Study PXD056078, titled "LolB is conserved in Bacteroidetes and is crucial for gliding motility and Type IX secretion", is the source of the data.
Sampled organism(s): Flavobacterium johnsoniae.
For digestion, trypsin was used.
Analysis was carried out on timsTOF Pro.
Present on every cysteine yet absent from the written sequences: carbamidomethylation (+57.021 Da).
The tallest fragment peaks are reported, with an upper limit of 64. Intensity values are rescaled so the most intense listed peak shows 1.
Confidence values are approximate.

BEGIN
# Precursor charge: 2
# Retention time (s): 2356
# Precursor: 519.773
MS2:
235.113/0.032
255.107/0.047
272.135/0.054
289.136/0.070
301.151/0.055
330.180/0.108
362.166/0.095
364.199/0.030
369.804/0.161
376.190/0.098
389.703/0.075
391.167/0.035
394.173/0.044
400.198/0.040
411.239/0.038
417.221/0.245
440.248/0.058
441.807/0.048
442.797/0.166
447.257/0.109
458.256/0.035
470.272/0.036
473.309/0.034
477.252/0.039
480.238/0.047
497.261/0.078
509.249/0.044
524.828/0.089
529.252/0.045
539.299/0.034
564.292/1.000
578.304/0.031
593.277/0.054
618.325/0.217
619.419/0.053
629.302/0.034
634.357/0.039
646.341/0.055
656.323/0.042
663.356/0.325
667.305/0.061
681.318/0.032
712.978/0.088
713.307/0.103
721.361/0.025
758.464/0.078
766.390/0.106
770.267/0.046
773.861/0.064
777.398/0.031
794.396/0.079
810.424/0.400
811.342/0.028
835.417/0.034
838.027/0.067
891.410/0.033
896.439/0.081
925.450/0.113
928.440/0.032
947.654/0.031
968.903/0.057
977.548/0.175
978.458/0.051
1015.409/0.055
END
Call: LDFVFGANR
Confidence in the match: firm, 99%
Modifications: none | Matched intensity: 39% | Bond coverage: 5 of 8 | Protein's organism: Flavobacterium johnsoniae | Stretches of unproven order: G6-R9
Peak identities: 417.221 (y4), 564.292 (y5 +F), 663.356 (y6 +V), 810.424 (y7 +F), 925.450 (y8 +D), 376.190 (b3 +LDF), 272.135 (y2-NH3), 400.198 (y4-NH3)